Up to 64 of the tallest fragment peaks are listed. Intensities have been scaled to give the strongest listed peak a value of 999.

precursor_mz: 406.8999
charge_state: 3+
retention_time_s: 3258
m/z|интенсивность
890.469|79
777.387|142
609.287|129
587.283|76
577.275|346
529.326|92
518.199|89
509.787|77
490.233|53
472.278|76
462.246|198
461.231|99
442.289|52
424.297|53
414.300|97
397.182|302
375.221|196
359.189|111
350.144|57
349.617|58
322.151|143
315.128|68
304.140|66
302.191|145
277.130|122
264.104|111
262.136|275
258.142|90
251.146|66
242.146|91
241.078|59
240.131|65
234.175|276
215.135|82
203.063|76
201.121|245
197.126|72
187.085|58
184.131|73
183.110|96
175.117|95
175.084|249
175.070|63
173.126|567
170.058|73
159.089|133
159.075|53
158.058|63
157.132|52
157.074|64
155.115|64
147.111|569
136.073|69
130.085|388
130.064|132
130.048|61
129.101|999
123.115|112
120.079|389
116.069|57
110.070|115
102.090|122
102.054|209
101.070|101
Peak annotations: 147.111 (y1); 262.136 (y2); 375.221 (y3); 462.246 (y4); 577.275 (y5); 777.387 (y7); 890.469 (y8); 509.787 (y9^2); 201.121 (b2); 529.326 (b5); 129.101 (y1-H2O); 130.085 (y1-NH3); 183.110 (b2-H2O); 173.126 (a2)
Match: TVKISLN(deam)SIDK
Confidence: 90%
Close rivals: n/a
Modifications: deamidation on N7; Elemental formula: C53H95N13O19; Matched intensity: 45%; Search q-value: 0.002; Protein: HPr family phosphocarrier protein (GXM18_20570, A0ABX6JC16); Location: 3-13; Organism: Blautia producta; Residues whose order the peaks leave open: T1-V2

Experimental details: Sample origin: Blautia producta ATCC 27340 = DSM 2950. Sample details: strain: DSM 2950; genome: CP039126; material: cells; time: exponential phase; medium: YCFA; extract: low-molecular-weight fraction, basic depletion (ACN/TEAB). Proteins were cut into peptides with trypsin. Ions fragmented via HCD.